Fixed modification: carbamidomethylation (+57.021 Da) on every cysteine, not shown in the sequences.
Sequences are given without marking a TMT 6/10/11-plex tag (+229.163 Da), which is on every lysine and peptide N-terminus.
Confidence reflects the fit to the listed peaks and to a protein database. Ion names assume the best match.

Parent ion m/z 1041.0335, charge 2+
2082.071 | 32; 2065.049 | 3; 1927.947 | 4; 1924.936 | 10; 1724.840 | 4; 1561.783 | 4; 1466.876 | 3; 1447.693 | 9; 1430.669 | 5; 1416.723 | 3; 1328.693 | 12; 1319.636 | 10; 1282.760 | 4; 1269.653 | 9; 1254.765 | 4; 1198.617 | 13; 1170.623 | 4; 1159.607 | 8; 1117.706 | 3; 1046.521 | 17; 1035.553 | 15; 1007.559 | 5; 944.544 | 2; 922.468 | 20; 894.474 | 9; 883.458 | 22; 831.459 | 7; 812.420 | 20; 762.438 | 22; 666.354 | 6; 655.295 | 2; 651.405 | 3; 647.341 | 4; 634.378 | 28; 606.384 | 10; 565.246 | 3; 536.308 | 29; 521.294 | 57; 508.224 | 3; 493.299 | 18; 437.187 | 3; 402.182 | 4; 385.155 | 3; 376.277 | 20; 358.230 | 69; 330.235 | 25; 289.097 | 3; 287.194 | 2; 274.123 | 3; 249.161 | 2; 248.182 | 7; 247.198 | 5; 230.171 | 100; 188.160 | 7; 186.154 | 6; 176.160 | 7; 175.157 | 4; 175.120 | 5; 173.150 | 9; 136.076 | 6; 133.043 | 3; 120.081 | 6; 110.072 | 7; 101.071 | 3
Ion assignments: 376.28 is y1; 536.31 is y2; 812.42 is y4; 883.46 is y5; 1046.52 is y6; 1159.61 is y7; 1319.64 is y8; 1447.69 is y9; 358.23 is b1; 521.29 is b2; 634.38 is b3; 762.44 is b4; 922.47 is b5; 1035.55 is b6; 1198.62 is b7; 1269.65 is b8; 1416.72 is b9; 647.34 is y3-H2O; 1430.67 is y9-NH3; 330.24 is a1; 493.30 is a2; 606.38 is a3; 894.47 is a5; 1007.56 is a6; 1170.62 is a7; 274.12 is CL internal; 289.10 is QC internal; 402.18 is IQC internal; 437.19 is CLY internal; 508.22 is CLYA internal; 565.25 is YIQC internal; 101.07 is imm. Q; 120.08 is imm. F; 133.04 is imm. C(cam); 136.08 is imm. Y; 230.17 is tag ion
Candidate sequences: {"QYIQCLYAFECK": 0.99}
Calculated mass: 2080.0528 Da | Intensity explained: 78% | Protein: AT-rich interactive domain-containing protein 1A (ARID1A, O14497) | Protein positions: 1095-1106 | Neutral mass: 2080.052 Da | Order taken from the database: none

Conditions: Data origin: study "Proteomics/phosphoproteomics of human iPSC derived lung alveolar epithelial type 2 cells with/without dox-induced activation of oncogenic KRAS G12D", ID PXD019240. The specimen is from Homo sapiens. Proteolysis: trypsin. Recorded on Q Exactive HF-X. Multiply charged fragments may be listed at their singly charged m/z, since the data were charge-deconvoluted.